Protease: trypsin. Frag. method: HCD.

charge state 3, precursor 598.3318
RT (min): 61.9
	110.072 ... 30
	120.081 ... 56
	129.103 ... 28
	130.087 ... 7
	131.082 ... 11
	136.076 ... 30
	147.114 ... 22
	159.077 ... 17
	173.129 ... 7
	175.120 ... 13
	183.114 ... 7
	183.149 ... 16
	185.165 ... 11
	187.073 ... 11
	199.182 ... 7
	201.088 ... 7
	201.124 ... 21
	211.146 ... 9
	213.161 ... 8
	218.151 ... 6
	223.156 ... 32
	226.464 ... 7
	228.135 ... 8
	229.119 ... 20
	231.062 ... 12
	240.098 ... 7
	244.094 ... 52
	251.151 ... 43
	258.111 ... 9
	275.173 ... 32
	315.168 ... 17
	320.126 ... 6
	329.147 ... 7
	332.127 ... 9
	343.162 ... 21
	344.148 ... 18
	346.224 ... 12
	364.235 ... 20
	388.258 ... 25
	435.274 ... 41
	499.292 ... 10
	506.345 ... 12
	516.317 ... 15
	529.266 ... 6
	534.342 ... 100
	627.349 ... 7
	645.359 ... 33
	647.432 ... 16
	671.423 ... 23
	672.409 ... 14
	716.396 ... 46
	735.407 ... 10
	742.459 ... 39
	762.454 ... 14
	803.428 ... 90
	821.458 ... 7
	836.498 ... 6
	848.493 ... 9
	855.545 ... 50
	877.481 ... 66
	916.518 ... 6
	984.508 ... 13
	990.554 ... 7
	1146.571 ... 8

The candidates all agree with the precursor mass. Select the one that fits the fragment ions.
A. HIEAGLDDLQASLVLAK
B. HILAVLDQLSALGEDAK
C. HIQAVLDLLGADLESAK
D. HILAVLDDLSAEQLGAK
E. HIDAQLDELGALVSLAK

Pick D, HILAVLDDLSAEQLGAK. Matched b and y ions per candidate: 3 for A, 9 for B, 3 for C, 17 for D and 3 for E.

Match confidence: almost certain
Peak identities:
y1: 147.114
y2: 218.151
y3: 275.173
y4: 388.258
y5: 516.317
y6: 645.359
y7: 716.396
y8: 803.428
y9: 916.518
y11: 1146.571
b2: 251.151
b3: 364.235
b4: 435.274
b5: 534.342
b6: 647.432
b7: 762.454
b8: 877.481
y1-H2O: 129.103
y1-NH3: 130.087
y2-NH3: 201.124
y5-NH3: 499.292
y6-H2O: 627.349
b3-H2O: 346.224
a2: 223.156
a5: 506.345
int(SA-CO): 131.082
int(SA): 159.077
int(VL-CO): 185.165
int(AE): 201.088
int(VL): 213.161
int(LD): 229.119
int(DD): 231.062
int(EQ-H2O): 240.098
int(EQ): 258.111
int(AEQ): 329.147
int(LDD): 344.148
immonium H: 110.072